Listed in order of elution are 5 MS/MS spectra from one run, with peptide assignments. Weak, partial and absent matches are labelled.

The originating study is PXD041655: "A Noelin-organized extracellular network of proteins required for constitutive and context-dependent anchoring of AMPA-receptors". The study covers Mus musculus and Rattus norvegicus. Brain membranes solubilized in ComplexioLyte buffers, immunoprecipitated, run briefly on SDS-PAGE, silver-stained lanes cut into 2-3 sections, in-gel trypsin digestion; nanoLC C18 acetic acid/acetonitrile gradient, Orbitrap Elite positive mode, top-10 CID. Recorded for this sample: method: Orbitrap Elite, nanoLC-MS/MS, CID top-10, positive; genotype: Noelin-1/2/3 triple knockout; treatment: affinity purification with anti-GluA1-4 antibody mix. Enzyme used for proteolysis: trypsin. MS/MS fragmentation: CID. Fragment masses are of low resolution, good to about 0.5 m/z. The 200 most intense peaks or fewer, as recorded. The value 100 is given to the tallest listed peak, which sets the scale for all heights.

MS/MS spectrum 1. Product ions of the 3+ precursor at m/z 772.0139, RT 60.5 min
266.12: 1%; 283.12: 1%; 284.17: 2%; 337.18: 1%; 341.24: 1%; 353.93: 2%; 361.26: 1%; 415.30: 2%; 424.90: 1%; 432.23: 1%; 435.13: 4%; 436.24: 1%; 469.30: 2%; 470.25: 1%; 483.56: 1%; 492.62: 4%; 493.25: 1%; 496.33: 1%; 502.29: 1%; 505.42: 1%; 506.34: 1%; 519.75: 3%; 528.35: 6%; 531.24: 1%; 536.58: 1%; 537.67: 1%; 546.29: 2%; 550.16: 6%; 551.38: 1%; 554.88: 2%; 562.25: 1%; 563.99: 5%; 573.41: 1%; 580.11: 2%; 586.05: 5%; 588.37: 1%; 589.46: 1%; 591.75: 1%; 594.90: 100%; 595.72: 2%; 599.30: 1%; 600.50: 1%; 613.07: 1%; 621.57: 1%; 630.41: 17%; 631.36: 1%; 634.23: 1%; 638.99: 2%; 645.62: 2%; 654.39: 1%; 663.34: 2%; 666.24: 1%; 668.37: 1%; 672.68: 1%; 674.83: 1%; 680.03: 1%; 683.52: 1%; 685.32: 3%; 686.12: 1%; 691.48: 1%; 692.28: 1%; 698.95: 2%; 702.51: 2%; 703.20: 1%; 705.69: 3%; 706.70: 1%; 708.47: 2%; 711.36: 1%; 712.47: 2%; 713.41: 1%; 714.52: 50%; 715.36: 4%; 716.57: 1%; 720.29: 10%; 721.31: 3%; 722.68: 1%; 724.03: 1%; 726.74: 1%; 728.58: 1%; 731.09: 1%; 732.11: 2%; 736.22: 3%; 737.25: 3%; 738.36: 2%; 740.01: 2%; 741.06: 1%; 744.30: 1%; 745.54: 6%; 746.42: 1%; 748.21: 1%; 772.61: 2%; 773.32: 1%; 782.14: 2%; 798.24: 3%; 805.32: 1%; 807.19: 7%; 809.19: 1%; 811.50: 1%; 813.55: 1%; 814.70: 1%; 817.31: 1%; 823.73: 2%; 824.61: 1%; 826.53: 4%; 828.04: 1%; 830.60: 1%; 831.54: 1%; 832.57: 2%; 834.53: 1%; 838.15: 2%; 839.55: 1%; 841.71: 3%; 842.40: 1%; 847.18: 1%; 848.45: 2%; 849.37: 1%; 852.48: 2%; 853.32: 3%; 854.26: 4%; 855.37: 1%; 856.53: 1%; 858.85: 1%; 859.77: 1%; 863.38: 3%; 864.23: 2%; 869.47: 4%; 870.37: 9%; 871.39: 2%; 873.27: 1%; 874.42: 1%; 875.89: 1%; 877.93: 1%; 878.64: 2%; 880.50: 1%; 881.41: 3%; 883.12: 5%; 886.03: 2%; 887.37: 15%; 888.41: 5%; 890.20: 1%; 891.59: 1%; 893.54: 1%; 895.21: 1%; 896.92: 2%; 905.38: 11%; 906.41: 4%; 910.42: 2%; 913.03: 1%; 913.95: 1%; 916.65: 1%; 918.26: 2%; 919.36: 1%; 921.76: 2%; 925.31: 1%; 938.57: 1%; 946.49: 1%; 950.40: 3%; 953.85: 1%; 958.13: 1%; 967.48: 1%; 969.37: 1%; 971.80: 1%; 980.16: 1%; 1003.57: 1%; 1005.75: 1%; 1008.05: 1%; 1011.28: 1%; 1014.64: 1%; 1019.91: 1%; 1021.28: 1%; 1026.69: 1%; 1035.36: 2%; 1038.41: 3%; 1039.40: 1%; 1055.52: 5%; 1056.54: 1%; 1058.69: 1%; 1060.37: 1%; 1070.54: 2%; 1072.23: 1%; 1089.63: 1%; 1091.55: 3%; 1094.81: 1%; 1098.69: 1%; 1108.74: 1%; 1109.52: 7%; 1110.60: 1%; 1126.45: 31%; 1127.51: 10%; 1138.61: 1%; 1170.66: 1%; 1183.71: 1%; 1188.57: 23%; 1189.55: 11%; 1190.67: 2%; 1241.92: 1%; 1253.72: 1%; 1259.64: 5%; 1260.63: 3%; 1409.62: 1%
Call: GNAGDC[Propionamide]LANPAAPWGQGIDMER
Chance of being right: 0.85
Other contenders: another sequence or form (confidence 0.15)
Modified residues: propionamide on C6
Explained peaks: 435.13 y3+; 436.24 y3+ M+1; 528.35 b11++; 550.16 y4+; 594.90 y10++; 630.41 y11++; 663.34 y5+; 685.32 b7-NH3+; 686.12 b7-NH3+ M+1; 714.52 y13++; 720.29 y6+; 721.31 y6+ M+1; 848.45 y7+; 849.37 y7+ M+1; 863.38 y16++; 870.37 b9-NH3+; 871.39 b9-NH3+ M+1; 887.37 b9+; 905.38 y8+; 906.41 y8+ M+1; 950.40 y17++; 1038.41 b11-NH3+; 1039.40 b11-NH3+ M+1; 1055.52 b11+; 1056.54 b11+ M+1; 1091.55 y9+; 1126.45 b12+; 1127.51 b12+ M+1; 1188.57 y10+; 1189.55 y10+ M+1; 1259.64 y11+; 1260.63 y11+ M+1

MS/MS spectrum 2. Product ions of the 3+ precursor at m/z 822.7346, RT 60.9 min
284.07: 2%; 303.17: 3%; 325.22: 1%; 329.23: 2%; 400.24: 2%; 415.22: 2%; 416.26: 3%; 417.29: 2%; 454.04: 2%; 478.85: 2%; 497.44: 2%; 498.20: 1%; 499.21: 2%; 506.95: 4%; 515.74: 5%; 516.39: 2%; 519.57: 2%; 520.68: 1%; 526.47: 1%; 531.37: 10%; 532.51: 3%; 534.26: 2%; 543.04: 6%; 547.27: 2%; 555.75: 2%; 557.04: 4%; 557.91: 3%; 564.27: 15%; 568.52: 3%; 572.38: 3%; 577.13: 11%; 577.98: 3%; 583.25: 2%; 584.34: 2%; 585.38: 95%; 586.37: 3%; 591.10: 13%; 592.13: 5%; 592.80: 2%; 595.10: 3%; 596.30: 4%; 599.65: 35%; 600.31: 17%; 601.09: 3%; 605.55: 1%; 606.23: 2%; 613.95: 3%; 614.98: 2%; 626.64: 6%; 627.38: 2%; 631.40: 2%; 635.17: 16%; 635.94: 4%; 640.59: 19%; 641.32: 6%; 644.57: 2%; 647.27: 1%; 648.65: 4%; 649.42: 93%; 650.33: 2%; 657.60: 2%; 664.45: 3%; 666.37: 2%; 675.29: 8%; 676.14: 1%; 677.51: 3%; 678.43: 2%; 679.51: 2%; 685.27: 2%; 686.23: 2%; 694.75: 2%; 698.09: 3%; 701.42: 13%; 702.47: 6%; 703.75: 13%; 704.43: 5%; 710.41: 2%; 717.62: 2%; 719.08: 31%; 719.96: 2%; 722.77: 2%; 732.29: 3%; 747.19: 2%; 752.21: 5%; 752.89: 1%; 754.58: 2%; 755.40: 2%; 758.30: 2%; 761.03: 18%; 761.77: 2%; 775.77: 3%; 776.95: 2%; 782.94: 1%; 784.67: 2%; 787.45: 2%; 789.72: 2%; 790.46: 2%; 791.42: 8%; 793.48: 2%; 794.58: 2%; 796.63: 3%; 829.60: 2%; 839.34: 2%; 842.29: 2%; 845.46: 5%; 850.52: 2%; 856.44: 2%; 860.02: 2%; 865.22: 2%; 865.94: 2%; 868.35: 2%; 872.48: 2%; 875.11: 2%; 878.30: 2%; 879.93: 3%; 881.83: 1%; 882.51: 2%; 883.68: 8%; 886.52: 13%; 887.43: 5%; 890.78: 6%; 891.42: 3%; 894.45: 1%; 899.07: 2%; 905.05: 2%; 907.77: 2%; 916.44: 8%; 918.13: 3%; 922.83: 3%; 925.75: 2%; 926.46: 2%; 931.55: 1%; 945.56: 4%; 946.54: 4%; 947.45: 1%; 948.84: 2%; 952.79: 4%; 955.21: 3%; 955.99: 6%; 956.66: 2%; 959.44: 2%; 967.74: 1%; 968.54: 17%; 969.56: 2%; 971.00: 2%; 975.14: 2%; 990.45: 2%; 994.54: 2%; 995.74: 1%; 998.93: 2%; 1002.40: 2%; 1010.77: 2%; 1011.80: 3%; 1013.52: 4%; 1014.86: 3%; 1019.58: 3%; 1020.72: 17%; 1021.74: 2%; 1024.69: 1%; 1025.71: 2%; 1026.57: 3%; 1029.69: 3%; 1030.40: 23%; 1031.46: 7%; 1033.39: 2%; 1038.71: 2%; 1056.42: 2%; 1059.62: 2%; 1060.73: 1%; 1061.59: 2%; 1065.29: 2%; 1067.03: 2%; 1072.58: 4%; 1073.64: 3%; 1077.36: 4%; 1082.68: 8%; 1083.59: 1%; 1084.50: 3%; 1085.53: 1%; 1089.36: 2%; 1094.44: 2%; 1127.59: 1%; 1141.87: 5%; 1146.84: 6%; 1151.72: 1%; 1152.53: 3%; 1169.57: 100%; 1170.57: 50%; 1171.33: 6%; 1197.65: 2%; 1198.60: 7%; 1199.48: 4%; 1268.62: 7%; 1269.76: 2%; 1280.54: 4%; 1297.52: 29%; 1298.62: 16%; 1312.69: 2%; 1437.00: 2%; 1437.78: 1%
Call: RGN[Deamidated]AGDC[Carbamidomethyl]LANPAVPWGQGIDIQR
Chance of being right: 0.90
Modified residues: deamidation on N3 and carbamidomethylation on C7
Explained peaks: 303.17 y2+; 416.26 y3+; 531.37 y4+; 532.51 y4+ M+1; 564.27 b11++; 572.38 b6+; 585.38 y10++; 599.65 b12++; 635.17 y11++; 640.59 b13-H2O++; 649.42 b13++; 701.42 y6+; 702.47 y6+ M+1; 719.08 y13++; 732.29 b7+; 845.46 b8+; 886.52 y8+; 887.43 y8+ M+1; 916.44 b9+; 968.54 b19++; 1030.40 b10+; 1031.46 b10+ M+1; 1072.58 y9+; 1073.64 y9+ M+1; 1082.68 b21++; 1169.57 y10+; 1170.57 y10+ M+1; 1198.60 b12+; 1199.48 b12+ M+1; 1268.62 y11+; 1269.76 y11+ M+1; 1297.52 b13+; 1298.62 b13+ M+1

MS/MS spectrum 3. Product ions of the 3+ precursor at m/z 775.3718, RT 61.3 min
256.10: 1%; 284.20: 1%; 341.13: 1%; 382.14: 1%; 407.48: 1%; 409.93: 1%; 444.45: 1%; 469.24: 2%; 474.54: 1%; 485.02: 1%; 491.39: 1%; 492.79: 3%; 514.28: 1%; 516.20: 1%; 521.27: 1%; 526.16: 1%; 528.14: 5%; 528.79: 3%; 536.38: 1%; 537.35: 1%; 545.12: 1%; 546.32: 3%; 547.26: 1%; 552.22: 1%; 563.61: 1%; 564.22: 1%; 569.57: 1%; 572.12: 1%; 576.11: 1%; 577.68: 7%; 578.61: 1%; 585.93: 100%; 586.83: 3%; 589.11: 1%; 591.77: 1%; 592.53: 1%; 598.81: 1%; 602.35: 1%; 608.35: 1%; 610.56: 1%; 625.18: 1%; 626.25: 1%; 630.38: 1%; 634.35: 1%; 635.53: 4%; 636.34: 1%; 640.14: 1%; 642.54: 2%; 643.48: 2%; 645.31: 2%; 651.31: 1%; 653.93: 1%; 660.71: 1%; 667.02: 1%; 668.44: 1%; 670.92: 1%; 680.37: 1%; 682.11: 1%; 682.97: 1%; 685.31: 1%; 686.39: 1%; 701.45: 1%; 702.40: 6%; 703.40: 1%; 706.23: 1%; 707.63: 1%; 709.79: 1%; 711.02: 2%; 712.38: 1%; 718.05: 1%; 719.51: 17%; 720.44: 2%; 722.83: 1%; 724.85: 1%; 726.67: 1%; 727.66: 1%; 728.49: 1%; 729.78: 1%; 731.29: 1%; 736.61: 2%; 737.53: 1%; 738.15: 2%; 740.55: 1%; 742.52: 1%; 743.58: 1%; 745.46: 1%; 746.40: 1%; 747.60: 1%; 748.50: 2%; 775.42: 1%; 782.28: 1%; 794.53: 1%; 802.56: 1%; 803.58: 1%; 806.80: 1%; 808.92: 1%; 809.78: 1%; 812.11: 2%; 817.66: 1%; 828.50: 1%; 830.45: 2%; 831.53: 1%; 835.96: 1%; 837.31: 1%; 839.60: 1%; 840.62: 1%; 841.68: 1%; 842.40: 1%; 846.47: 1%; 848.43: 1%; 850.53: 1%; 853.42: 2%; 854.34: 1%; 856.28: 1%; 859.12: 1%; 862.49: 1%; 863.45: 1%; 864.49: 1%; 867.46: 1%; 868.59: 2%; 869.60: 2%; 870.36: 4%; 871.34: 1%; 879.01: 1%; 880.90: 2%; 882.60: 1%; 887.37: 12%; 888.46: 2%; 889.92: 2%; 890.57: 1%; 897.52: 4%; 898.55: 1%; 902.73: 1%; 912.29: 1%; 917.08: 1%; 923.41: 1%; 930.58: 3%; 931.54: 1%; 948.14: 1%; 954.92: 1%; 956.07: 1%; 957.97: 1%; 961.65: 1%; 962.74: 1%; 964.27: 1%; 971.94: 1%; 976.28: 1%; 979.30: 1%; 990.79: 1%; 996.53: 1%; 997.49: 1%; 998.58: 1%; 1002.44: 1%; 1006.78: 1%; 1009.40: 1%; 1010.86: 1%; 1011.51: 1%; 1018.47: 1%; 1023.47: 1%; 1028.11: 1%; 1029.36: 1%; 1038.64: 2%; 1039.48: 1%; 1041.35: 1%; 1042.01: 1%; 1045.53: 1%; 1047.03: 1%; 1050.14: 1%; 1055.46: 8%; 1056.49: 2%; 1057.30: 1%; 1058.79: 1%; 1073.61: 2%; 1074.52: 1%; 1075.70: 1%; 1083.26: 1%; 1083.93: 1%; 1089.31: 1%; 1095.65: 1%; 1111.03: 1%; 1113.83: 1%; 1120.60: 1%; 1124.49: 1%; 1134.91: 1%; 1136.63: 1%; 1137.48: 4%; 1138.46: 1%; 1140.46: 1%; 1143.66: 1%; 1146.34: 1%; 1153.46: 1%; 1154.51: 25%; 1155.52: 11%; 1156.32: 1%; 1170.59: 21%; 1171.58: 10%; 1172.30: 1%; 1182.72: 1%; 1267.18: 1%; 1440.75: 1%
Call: MAAAATAGPGAGAGVPGAGGGGGAR[Deamidated]EGAR
Chance of being right: 0.30
Other contenders: MAAAATAGPGAGAGVPGAGGGGGAREGAR[Deamidated] (confidence 0.10); another sequence or form (confidence 0.60)
Explained peaks (top candidate): 577.68 b15++; 585.93 y14++; 635.53 y15++; 868.59 b24++; 1154.51 b15+; 1155.52 b15+ M+1; 1170.59 y14+; 1171.58 y14+ M+1

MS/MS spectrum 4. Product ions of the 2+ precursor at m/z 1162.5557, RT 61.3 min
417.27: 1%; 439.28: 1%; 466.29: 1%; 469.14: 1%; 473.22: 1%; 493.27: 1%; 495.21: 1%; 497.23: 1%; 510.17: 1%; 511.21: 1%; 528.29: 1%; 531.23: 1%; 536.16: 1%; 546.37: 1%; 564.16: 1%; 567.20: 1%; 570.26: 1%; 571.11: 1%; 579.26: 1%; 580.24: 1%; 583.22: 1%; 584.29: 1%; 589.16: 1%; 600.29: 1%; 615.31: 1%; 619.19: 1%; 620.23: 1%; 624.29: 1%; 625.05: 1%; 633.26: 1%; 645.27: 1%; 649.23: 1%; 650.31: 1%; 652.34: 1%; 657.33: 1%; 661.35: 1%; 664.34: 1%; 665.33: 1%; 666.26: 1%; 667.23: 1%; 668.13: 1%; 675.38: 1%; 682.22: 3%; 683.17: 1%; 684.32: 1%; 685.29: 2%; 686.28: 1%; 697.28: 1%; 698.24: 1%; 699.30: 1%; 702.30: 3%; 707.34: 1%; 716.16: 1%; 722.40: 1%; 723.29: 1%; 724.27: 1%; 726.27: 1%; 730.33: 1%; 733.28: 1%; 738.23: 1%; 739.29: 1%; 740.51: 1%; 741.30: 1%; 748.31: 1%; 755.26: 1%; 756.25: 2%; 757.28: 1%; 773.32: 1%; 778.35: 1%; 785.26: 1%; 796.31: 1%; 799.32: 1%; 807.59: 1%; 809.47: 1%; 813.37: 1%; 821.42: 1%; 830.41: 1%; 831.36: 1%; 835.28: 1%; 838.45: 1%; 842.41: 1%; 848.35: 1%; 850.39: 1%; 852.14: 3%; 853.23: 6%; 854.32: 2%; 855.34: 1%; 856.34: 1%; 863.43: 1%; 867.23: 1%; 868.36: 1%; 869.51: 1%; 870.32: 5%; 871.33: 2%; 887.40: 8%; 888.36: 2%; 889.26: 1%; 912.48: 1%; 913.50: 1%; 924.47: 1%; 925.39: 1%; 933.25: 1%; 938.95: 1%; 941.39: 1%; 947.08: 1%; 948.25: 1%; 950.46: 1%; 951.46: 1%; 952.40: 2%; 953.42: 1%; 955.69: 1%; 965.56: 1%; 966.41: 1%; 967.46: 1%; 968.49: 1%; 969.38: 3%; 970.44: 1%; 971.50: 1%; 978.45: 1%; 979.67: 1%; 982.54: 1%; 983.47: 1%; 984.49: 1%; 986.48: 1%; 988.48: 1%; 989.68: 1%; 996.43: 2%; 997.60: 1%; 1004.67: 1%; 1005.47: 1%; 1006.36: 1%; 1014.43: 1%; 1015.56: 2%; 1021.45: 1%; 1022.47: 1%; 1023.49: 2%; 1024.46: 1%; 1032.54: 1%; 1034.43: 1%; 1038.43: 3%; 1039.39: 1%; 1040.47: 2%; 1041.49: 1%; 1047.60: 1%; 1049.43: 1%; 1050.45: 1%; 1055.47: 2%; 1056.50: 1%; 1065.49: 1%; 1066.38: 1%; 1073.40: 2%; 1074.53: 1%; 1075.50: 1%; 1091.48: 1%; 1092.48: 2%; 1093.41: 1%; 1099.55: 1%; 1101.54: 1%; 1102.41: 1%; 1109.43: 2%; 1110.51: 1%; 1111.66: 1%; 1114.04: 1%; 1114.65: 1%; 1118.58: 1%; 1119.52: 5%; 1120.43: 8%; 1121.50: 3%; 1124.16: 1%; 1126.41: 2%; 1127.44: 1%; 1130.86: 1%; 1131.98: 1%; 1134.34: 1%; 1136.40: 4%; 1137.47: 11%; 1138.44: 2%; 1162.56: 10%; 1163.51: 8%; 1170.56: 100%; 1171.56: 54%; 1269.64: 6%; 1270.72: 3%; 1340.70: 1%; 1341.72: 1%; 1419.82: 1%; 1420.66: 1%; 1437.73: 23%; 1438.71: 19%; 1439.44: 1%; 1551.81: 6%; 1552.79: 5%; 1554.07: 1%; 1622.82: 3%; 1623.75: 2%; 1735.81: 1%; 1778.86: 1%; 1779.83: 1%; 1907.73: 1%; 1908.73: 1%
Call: GNAGDC[Propionamide]LANPAVPWGQGVEIER
Chance of being right: 0.65
Other contenders: another sequence or form (confidence 0.35)
Explained peaks: 756.25 b8-NH3+; 757.28 b8-NH3+ M+1; 870.32 b9-NH3+; 871.33 b9-NH3+ M+1; 1038.43 b11-NH3+; 1039.39 b11-NH3+ M+1; 1136.40 b12-H2O+; 1137.47 b12-NH3+; 1138.44 b12-NH3+ M+1; 1170.56 y10+; 1171.56 y10+ M+1; 1269.64 y11+; 1270.72 y11+ M+1; 1437.73 y13+; 1438.71 y13+ M+1; 1551.81 y14+; 1552.79 y14+ M+1

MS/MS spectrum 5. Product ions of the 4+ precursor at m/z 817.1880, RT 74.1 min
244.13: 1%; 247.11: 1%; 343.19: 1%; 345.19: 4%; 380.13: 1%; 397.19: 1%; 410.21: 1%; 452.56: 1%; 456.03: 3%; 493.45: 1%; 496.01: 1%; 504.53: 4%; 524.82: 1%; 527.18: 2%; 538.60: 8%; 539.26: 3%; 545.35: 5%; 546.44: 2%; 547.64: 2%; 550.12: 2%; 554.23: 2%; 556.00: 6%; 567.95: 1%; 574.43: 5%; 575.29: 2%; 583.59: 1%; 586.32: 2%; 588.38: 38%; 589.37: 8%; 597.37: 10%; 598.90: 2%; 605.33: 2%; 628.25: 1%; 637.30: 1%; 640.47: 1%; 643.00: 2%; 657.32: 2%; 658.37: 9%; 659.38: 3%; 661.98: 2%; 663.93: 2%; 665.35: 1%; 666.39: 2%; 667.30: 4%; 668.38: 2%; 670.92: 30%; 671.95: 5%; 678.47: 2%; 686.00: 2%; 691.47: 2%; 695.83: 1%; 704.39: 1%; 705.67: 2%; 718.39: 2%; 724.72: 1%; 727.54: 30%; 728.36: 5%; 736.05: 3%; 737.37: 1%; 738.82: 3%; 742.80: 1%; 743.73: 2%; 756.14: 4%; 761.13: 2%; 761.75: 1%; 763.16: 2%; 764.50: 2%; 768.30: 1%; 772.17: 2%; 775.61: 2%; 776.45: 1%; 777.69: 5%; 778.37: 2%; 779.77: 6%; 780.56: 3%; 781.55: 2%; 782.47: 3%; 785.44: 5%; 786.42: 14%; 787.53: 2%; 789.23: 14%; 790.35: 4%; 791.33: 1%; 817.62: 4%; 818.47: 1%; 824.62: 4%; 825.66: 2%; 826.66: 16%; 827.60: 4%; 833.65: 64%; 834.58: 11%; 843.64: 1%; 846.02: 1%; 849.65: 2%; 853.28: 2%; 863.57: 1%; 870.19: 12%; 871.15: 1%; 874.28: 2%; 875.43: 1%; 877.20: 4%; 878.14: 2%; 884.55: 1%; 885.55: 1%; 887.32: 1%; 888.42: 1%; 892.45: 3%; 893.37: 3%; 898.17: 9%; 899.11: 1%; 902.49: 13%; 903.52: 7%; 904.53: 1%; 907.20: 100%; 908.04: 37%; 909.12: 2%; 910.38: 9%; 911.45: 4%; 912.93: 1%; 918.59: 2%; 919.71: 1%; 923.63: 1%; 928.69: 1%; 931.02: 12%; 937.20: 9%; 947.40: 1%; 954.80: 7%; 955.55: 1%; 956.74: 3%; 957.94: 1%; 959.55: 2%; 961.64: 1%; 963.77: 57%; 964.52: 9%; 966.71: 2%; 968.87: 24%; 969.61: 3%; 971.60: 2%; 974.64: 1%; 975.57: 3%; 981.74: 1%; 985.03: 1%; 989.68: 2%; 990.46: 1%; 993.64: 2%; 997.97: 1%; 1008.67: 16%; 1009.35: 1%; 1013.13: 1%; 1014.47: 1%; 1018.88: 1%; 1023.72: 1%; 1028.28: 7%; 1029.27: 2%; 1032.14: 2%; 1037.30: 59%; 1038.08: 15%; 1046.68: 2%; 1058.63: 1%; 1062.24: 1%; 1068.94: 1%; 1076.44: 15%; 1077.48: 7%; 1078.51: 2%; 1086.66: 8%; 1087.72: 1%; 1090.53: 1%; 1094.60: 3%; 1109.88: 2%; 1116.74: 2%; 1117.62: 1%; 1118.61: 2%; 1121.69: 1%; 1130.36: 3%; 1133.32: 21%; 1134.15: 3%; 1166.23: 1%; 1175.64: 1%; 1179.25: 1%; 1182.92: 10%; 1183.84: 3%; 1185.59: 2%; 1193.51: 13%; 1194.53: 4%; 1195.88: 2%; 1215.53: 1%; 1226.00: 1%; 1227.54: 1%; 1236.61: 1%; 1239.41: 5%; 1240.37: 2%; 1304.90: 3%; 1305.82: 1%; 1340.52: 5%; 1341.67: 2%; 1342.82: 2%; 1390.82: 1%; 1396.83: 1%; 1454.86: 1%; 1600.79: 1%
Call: C[Propionamide]PAPNLEGGPSVFIFPPNIKDVLMISLTPK
Chance of being right: 0.70
Other contenders: another sequence or form (confidence 0.30)
Explained peaks: 345.19 y3+; 545.35 y5+; 546.44 y5+ M+1; 597.37 b12++; 658.37 y6+; 659.38 y6+ M+1; 667.30 b6+; 670.92 b13++; 727.54 b14++; 778.37 b7-H2O+; 786.42 y21+++; 789.23 y7+; 790.35 y7+ M+1; 833.65 y15++; 892.45 b9-H2O+; 898.17 b17++ or y16-H2O++; 902.49 y8+; 903.52 y8+ M+1; 907.20 y16++; 910.38 b9+; 911.45 b9+ M+1; 963.77 y17++; 1037.30 y18++; 1076.44 b11-H2O+; 1086.66 y19++; 1094.60 b11+; 1133.32 b21++; 1182.92 b22++; 1193.51 b12+; 1194.53 b12+ M+1; 1340.52 b13+; 1341.67 b13+ M+1